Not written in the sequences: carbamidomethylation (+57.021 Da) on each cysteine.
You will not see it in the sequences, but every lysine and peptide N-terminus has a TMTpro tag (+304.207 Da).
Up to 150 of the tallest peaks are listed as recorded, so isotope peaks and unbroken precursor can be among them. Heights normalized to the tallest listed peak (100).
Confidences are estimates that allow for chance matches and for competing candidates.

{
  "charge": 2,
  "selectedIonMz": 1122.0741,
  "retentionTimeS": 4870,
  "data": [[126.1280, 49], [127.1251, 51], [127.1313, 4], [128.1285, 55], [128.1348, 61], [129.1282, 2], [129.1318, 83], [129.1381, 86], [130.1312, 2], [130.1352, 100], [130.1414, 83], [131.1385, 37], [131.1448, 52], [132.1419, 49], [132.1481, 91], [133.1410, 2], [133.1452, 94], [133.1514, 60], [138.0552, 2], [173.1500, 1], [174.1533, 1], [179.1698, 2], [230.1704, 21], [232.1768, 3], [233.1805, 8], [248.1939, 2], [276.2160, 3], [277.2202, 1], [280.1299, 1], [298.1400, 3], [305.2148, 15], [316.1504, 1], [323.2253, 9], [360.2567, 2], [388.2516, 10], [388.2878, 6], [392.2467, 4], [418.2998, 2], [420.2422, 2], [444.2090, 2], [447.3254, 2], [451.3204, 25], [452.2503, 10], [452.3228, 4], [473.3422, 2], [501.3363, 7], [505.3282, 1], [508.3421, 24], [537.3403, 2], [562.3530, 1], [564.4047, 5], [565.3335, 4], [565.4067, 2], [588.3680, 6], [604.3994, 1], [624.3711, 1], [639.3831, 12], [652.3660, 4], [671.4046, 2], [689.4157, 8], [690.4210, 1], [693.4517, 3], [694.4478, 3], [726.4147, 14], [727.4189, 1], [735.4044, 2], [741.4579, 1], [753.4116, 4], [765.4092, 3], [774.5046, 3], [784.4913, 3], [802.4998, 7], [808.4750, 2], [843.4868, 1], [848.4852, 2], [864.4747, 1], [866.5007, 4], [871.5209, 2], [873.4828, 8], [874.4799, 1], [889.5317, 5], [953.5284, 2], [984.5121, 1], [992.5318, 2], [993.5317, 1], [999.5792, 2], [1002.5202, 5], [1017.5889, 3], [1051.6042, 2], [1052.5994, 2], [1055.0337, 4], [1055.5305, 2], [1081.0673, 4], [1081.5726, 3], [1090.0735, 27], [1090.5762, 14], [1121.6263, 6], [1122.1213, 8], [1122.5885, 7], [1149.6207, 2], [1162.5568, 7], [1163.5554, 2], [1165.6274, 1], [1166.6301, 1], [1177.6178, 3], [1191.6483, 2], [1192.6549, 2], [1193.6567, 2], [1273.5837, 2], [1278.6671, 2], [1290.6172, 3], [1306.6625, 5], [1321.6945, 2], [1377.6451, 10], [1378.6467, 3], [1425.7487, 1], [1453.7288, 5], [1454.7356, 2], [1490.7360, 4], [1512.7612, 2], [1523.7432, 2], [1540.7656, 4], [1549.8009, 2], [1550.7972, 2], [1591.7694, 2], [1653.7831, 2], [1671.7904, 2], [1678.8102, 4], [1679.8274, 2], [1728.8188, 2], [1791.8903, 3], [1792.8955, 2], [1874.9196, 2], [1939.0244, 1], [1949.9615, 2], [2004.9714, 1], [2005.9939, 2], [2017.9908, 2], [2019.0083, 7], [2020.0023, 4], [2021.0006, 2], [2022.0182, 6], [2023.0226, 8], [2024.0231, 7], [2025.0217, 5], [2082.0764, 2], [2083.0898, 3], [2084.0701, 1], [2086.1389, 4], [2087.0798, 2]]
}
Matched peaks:
m/z 451.3204: y1
m/z 508.3421: y2
m/z 639.3831: y3
m/z 726.4147: y4
m/z 873.4828: y5
m/z 1002.5202: y6
m/z 1162.5568: y7
m/z 1290.6172: y8
m/z 1377.6451: y9
m/z 1490.7360: y10
m/z 1591.7694: y11
m/z 1678.8102: y12
m/z 1791.8903: y13
m/z 452.2503: b1
m/z 565.3335: b2
m/z 652.3660: b3
m/z 753.4116: b4
m/z 866.5007: b5
m/z 953.5284: b6
m/z 984.5121: y6-H2O
m/z 1273.5837: y8-NH3
m/z 501.3363: b2-CH4SO
m/z 588.3680: b3-CH4SO
m/z 689.4157: b4-CH4SO
m/z 735.4044: b4-H2O
m/z 802.4998: b5-CH4SO
m/z 848.4852: b5-H2O
m/z 889.5317: b6-CH4SO
m/z 1017.5889: b7-CH4SO
m/z 1177.6178: b8-CH4SO
m/z 1306.6625: b9-CH4SO
m/z 1453.7288: b10-CH4SO
m/z 1540.7656: b11-CH4SO
m/z 1728.8188: b13-CH4SO
m/z 537.3403: a2
m/z 624.3711: a3
m/z 1090.0735: precursor-CH4SO 2+
m/z 305.2148: cleaved tag
m/z 126.1280: reporter ion
m/z 127.1251: reporter ion
m/z 127.1313: reporter ion
m/z 128.1285: reporter ion
m/z 128.1348: reporter ion
m/z 129.1282: reporter ion
m/z 129.1318: reporter ion
m/z 129.1381: reporter ion
m/z 130.1312: reporter ion
m/z 130.1352: reporter ion
m/z 130.1414: reporter ion
m/z 131.1385: reporter ion
m/z 131.1448: reporter ion
m/z 132.1419: reporter ion
m/z 132.1481: reporter ion
m/z 133.1410: reporter ion
m/z 133.1452: reporter ion
m/z 133.1514: reporter ion
m/z 452.3228: y1 13C
m/z 690.4210: b4-CH4SO 13C
m/z 727.4189: y4 13C
m/z 874.4799: y5 13C
m/z 1090.5762: precursor-CH4SO 2+ 13C
m/z 1163.5554: y7 13C
m/z 1378.6467: y9 13C
m/z 1454.7356: b10-CH4SO 13C
m/z 1679.8274: y12 13C
m/z 1792.8955: y13 13C
Putative peptide: M(ox)LSTLSQCEFSMGK
P(correct): 0.99
Lower-ranked matches: nothing close
Modifications: oxidation on M1
From protein: THO complex subunit 7 (THOC7, Q6I9Y2)
Neutral mass: 2242.134 Da

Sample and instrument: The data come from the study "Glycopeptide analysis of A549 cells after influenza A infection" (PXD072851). Recorded for this sample: organism: Homo sapiens; influenza A virus; strain: A549; material: cells; fraction: F13. Digestion was done with trypsin. The technique used to fragment the peptides was HCD.